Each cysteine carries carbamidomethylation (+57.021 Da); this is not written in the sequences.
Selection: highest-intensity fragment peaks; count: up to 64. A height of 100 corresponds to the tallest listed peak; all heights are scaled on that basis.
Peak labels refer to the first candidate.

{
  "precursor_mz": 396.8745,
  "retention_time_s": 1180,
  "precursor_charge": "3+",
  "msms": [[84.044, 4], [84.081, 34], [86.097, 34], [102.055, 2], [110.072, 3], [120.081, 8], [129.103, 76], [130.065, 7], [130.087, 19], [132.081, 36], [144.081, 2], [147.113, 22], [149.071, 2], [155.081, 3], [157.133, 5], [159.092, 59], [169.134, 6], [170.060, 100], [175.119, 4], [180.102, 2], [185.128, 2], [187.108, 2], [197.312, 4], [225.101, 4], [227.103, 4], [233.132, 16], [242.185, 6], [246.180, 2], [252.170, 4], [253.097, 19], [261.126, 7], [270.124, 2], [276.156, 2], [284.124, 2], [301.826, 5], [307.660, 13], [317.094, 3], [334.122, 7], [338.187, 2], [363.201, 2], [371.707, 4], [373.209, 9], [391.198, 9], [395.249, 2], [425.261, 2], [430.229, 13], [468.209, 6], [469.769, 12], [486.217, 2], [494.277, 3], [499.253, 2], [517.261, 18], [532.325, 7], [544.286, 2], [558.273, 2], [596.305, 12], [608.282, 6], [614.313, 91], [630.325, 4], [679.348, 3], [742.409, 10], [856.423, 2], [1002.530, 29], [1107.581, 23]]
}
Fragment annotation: {"147.113": "y1", "276.156": "y2", "373.209": "y3", "187.108": "y3++", "430.229": "y4", "517.261": "y5", "614.313": "y6", "307.660": "y6++", "742.409": "y7", "371.707": "y7++", "1002.530": "y9", "334.122": "b2", "129.103": "y1-H2O", "130.087": "y1-NH3", "499.253": "y5-H2O", "596.305": "y6-H2O", "270.124": "b2-CH4SO", "558.273": "b4-NH3", "391.198": "p-NH3+++", "155.081": "int GP", "227.103": "int PE", "233.132": "int M[+15.9949]L-CO", "242.185": "int LK", "261.126": "int M[+15.9949]L", "284.124": "int GPE", "468.209": "int PSGPE", "84.044": "E-H2O immonium", "84.081": "K-NH3 immonium", "86.097": "L/I immonium", "102.055": "E immonium", "159.092": "W immonium"}
Assignment: WM[+15.9949]LKPSGPEK - almost certain
Modifications: oxidation on M2; Error: +0.7 ppm; Share of listed intensity explained: 64%; Backbone bonds with an ion: 9 of 9; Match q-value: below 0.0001; Source protein: Protein-lysine N-methyltransferase EFM5 (EFM5, A0A8S8ZKJ9); Position in protein: 184-193; Taxon: Sordaria macrospora; Neutral mass: 1187.602 Da

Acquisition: Organism(s): Sordaria macrospora. Experimental condition: strain: R19027 (wild type); genotype: wild type; genome: PRJNA391581; material: mycelium; time: 7 days; medium: BMM liquid medium; method: trypsin digestion, pH 8. Digest: trypsin.